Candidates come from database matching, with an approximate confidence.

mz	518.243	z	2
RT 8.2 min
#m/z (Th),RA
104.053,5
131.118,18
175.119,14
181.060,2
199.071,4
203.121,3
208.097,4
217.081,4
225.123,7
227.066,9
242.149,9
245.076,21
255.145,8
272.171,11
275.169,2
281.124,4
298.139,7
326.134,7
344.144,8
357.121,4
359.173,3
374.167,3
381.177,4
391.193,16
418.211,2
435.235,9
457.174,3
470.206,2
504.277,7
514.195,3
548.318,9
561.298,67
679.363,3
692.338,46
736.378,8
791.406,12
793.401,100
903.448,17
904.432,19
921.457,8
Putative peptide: EDVMGITDR
How sure: 99%
Molecular formula: C41H70N12O17S; Monoisotopic mass: 1034.4703 Da; Intensity explained: 46%; Bond coverage: 6 of 8; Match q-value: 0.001; Precursor neutral mass: 1034.471 Da; Residues the ladder does not order: E1-D2, T7-D8
Peak labels: 175.119 y1 | 391.193 y3 | 504.277 y4 | 561.298 y5 | 692.338 y6 | 791.406 y7 | 245.076 b2 | 344.144 b3 | 374.167 y3-NH3 | 227.066 b2-H2O | 326.134 b3-H2O | 457.174 b4-H2O | 514.195 b5-H2O | 217.081 a2 | 104.053 imm. M

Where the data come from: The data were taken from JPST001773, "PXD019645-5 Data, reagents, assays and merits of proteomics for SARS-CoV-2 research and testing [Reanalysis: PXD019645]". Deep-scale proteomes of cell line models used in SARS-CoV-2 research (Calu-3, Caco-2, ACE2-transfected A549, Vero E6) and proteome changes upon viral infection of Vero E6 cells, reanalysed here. Protease for the digest: trypsin. Source instrument: Orbitrap Fusion Lumos.